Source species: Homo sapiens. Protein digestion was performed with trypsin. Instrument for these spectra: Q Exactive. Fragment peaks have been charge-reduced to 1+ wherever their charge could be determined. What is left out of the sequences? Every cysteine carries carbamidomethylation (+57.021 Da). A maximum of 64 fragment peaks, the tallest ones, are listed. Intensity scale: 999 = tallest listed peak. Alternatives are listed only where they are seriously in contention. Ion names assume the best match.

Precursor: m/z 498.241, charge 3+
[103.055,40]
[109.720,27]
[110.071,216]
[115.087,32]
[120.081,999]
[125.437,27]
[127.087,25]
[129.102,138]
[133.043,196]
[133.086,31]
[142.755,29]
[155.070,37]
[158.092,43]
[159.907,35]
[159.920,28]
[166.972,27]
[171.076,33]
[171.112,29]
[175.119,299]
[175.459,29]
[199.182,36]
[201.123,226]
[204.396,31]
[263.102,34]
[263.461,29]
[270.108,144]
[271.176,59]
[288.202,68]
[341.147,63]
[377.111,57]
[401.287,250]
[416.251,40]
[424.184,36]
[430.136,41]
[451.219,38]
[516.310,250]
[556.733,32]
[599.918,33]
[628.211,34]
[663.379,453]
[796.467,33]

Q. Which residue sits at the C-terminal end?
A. R, arginine.

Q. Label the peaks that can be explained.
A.
- imm(F), 120.081
- y5, 663.379
- y1, 175.119
- y3, 401.287
- y4, 516.310
- imm(C(cam)), 133.043
- int(PGD), 270.108
- y2, 288.202
- int(PGDA), 341.147
- y2-NH3, 271.176
- b3, 377.111
- y1-NH3, 158.092
- int(DCPG), 430.136
- int(FD), 263.102

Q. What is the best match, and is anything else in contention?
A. TDCPGDALFDLLR
Confidence: confident

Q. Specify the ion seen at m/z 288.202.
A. m/z 288.202 is due to y2, that is, the last 2 residues (LR), charge 1+.

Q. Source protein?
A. N-acetylmuramoyl-L-alanine amidase (PGLYRP2, Q96PD5), residues 528 to 540.